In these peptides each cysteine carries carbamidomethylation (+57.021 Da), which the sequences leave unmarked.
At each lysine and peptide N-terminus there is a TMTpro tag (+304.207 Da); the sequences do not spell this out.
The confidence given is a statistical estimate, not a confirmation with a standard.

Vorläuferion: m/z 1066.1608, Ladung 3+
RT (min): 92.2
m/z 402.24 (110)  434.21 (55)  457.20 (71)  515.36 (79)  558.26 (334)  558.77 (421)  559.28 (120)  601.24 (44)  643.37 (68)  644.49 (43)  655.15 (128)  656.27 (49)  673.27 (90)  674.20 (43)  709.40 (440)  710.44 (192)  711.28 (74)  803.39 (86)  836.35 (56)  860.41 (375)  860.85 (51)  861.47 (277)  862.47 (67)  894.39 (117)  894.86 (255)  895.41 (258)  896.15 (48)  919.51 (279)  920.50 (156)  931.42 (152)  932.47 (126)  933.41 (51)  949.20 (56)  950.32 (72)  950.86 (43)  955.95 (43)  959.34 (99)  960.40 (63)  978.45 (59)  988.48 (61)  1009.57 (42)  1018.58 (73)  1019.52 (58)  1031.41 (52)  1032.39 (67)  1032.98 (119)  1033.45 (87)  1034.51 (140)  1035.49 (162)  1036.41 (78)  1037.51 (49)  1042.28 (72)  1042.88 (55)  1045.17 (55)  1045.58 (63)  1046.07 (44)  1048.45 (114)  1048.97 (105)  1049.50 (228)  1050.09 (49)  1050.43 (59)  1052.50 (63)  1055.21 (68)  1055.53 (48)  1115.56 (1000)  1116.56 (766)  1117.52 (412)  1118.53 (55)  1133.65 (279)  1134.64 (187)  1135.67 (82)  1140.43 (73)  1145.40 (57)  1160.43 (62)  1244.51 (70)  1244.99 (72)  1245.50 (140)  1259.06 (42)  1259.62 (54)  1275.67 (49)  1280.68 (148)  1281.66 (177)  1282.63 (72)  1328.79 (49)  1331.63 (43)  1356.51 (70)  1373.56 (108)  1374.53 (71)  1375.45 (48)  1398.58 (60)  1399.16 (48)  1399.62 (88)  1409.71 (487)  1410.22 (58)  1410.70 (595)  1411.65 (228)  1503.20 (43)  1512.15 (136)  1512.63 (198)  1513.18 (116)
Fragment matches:
ion	m/z
y3 +QVR	402.24
y4 +L	515.36
y5 +Q	643.37
y6 +C	803.39
y7 +G	860.41
y8 +A	931.42
y9 +S	1018.58
y10 +P	1115.56
y10++	558.77
y12 +SE	1331.63
y16++	894.86
y17++ +E	959.34
b1 +E	434.21
b3 +FQ	709.40
b5 +PL	919.51
b6 +D	1034.51
b8 +VM[Oxidation]	1280.68
b9 +E	1409.71
b24++	1512.15
b7 or b17++	1133.65
b3 13C	710.44
b5 13C	920.50
y9 13C	1019.52
y10 13C	1116.56
Candidate: EFQPLDVM[Oxidation]EPEDDSEPSAGCQLQVR (prob. 99%)
PTMs: oxidation on M8; Molecular formula: C128[13C]7H211N33[15N]2O50S2; Monoisotopic mass: 3195.4661 Da; Bond coverage: 16 of 24; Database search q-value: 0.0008; From protein: WD repeat- and FYVE domain-containing protein 4 (WDFY4, Q6ZS81); Position in protein: 1128-1152

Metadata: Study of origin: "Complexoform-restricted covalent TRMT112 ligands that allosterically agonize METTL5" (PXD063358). Species of origin: Homo sapiens. Sample conditions: strain: Ramos; material: cells; extract: streptavidin enrichment of probe-labelled proteins (protein-directed ABPP); method: TMT multiplex, MS3, Orbitrap; multiplexed conditions: DMSO or competitors FWG-1A, FWG-1B, FWG-2A, FWG-2B (50 µM, 3 h) followed by alkyne probes FWG-3A, FWG-3B, FWG-4A, FWG-4B (10 µM, 1 h); fraction: 04. For digestion, trypsin was used. MS/MS fragmentation: CID. Fragment masses are of low resolution, good to about 0.5 m/z.